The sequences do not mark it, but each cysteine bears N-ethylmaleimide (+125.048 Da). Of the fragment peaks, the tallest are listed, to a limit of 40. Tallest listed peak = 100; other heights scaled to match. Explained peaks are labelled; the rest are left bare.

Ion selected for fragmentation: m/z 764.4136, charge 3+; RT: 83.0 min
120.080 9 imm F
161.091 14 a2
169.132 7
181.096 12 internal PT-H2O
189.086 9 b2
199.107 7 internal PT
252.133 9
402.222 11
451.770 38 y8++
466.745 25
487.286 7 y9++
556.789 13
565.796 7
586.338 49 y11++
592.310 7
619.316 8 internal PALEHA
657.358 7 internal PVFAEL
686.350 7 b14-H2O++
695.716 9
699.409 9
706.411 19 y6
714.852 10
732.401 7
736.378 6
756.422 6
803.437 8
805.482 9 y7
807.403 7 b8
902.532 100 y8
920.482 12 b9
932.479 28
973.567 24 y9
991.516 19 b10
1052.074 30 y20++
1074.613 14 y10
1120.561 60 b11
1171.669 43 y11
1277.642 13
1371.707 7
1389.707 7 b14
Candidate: TSPALEHALAEPTAPVFAELVK
Match probability: 90%
Other contenders: none in contention
Modifications: none
Share of listed intensity explained: 74%
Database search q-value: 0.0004
Measured neutral mass: 2290.219 Da

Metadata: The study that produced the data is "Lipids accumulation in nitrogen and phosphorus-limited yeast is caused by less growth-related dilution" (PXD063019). The study's record names Yarrowia lipolytica and Rhodotorula toruloides. The sample: strain: IFO0880; material: cells; method: label-free data-dependent acquisition, Orbitrap Fusion Lumos. Proteolytic enzyme: trypsin. Fragmentation used: HCD.